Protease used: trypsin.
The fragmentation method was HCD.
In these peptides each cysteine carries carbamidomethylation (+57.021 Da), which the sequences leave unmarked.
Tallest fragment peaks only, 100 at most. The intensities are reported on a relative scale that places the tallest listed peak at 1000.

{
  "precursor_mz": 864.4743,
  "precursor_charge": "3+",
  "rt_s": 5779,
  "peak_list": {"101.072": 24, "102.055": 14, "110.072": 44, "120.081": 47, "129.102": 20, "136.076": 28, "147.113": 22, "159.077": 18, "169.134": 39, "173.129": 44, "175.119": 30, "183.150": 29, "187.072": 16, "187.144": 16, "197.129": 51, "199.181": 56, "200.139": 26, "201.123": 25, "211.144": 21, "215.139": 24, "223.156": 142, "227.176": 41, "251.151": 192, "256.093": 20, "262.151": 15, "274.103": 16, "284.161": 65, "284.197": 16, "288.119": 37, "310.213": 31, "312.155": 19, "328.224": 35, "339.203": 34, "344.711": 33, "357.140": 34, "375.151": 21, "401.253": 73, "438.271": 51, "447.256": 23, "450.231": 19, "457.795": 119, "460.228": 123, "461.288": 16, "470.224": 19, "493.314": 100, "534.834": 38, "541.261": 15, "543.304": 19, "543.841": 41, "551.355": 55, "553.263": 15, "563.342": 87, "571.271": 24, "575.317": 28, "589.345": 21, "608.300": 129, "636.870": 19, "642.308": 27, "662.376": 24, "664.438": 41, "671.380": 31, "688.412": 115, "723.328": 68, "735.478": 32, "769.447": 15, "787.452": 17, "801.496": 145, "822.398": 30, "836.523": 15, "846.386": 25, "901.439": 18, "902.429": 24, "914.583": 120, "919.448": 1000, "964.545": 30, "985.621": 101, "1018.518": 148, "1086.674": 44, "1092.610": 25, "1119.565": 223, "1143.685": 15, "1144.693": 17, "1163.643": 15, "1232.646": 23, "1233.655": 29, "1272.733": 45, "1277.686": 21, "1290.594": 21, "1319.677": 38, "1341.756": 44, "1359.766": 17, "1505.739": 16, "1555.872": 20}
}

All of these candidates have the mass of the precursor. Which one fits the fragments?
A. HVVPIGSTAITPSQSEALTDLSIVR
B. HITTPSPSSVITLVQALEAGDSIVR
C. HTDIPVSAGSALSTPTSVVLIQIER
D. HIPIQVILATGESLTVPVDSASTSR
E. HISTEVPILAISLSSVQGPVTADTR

Best fit: D

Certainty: 99%
Annotation:
- y9, 919.448
- y11, 1119.565
- b2, 251.151
- y10, 1018.518
- b7, 801.496
- a2, 223.156
- y6, 608.300
- y9^2+, 460.228
- b8, 914.583
- b8^2+, 457.795
- b6, 688.412
- b9, 985.621
- b9^2+, 493.314
- b11-H2O^2+, 563.342
- b7^2+, 401.253
- y7, 723.328
- int IL-CO, 199.181
- int PIQVI, 551.355
- int PIQV, 438.271
- int VP, 197.129
- b12, 1272.733
- int SL-CO, 173.129
- b13-H2O, 1341.756
- b10, 1086.674
- immonium H, 110.072
- b10^2+, 543.841
- int PIQVIL, 664.438
- int IL, 227.176
- int VP-CO, 169.134
- b10-H2O^2+, 534.834
- y13, 1319.677
- int TGE, 288.119
- int PIQ, 339.203
- b6^2+, 344.711
- y1, 175.119
- y8, 822.398
- y12 iso1, 1233.655
- int IP-CO, 183.150
- int SL, 201.123
- int LT, 215.139
- immonium Q, 101.072
- y9-NH3, 902.429
- y12, 1232.646
- int IP, 211.144
- b5, 589.345
- int TGES, 375.151
- int GES-H2O, 256.093
- y4, 450.231
- b12^2+, 636.870
- int PVD, 312.155
- int PVDSA, 470.224
- int TG, 159.077
- y9-H2O, 901.439
- b13, 1359.766
- b15^2+, 787.452
- b11 iso1, 1144.693
- int GES, 274.103
- int GE, 187.072
- b4, 461.288
- int LT-CO, 187.144
- y15, 1505.739
- b11, 1143.685
- y2, 262.151
- immonium E, 102.055